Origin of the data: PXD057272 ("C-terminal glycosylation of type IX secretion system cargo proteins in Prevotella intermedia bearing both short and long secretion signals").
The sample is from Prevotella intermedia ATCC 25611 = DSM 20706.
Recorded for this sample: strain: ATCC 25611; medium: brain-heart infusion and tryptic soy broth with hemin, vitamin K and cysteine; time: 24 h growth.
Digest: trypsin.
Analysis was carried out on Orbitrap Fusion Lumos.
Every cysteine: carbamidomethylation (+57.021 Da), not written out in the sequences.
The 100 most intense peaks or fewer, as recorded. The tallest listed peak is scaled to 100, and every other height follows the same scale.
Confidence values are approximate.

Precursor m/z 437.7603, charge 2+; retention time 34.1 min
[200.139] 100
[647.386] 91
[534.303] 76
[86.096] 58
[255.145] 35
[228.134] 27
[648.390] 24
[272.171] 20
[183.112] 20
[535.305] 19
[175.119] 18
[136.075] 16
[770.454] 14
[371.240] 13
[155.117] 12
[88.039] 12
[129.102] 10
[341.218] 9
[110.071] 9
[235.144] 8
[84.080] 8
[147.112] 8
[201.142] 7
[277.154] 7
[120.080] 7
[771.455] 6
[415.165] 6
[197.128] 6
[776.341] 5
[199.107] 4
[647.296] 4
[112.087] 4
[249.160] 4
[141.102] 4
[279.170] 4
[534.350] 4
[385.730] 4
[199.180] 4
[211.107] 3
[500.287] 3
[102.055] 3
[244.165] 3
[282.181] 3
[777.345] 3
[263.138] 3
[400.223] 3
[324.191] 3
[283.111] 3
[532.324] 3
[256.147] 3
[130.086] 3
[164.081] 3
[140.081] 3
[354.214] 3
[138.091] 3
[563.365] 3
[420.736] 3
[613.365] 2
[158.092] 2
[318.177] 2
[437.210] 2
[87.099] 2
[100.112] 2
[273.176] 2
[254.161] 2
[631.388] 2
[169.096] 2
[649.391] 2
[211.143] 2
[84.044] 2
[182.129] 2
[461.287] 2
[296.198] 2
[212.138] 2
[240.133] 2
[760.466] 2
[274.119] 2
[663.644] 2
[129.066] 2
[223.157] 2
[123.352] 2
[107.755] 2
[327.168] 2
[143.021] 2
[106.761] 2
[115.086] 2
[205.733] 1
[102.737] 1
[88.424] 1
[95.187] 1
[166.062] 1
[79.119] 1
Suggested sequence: NLIYVPR (confidence 99%)
Modifications: none
Chemical formula: C41H67N11O10
Monoisotopic mass: 873.5072 Da
Intensity explained: 70%
Organism: Prevotella intermedia
Neutral mass: 873.506 Da
Identified fragments: 175.119 (y1); 272.171 (y2); 371.240 (y3); 534.303 (y4); 647.386 (y5); 760.466 (y6); 228.134 (b2); 341.218 (b3); 158.092 (y1-NH3); 254.161 (y2-H2O); 255.145 (y2-NH3); 354.214 (y3-NH3); 211.107 (b2-NH3); 200.139 (a2); 197.128 (internal VP); 235.144 (internal YV-CO); 249.160 (internal IY-CO); 263.138 (internal YV); 277.154 (internal IY); 86.096 (Imm-L/I); 112.087 (Imm-R-NH3); 136.075 (Imm-Y); 87.099 (Imm-L/I 13C); 201.142 (a2 13C); 256.147 (y2-NH3 13C); 273.176 (y2 13C); 535.305 (y4 13C); 648.390 (y5 13C); 649.391 (y5 13C2)